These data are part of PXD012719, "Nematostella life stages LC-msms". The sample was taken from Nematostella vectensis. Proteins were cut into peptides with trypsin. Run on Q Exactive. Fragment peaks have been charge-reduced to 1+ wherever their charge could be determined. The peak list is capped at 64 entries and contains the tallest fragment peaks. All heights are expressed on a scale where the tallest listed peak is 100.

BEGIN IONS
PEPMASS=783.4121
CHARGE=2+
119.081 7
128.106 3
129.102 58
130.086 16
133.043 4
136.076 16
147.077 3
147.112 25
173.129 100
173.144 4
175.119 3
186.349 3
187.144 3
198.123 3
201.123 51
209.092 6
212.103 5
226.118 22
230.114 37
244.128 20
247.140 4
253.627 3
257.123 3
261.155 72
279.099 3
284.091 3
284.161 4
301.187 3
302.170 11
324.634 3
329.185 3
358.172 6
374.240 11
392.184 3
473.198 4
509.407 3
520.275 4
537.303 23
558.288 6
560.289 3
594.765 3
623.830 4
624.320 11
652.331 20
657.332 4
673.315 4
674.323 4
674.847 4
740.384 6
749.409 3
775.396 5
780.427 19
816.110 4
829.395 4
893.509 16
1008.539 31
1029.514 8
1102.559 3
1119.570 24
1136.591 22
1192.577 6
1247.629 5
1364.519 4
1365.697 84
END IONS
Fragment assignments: y_1 at 147.112, y_2 at 261.155, y_3 at 374.240, y_4 at 537.303, y_5 at 652.331, y_6 at 780.427, y_7 at 893.509, y_8 at 1008.539, y_9 at 1136.591, y_11 at 1365.697, b_2 at 201.123, b_3 at 302.170, b_5 at 558.288, b_6 at 673.315, b_9 at 1029.514, b_10 at 1192.577, y_1-H2O at 129.102, y_1-NH3 at 130.086, y_2-NH3 at 244.128, y_4-NH3 at 520.275, y_9-NH3 at 1119.570, y_9-NH3++ at 560.289, y_10-NH3 at 1247.629, y_10-H2O++ at 623.830, y_10-NH3++ at 624.320, y_11-NH3++ at 674.847, b_3-H2O at 284.161, a_2 at 173.129, internal TQ-H2O at 212.103, internal TQ at 230.114, internal QQ at 257.123, internal DY at 279.099, internal TQQ at 358.172, internal DYI at 392.184, internal TQQD at 473.198, imm(Y) at 136.076
First choice: SITQQDLKDYINK
Probability correct: 0.99
Modified residues: none
Monoisotopic mass: 1564.8097 Da
Bonds covered: 11 of 12
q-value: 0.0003
Protein match: Mitochondrial-processing peptidase subunit beta (NEMVEDRAFT_v1g168160, A7S9Y6)
Position in protein: 217-229
Measured neutral mass: 1564.810 Da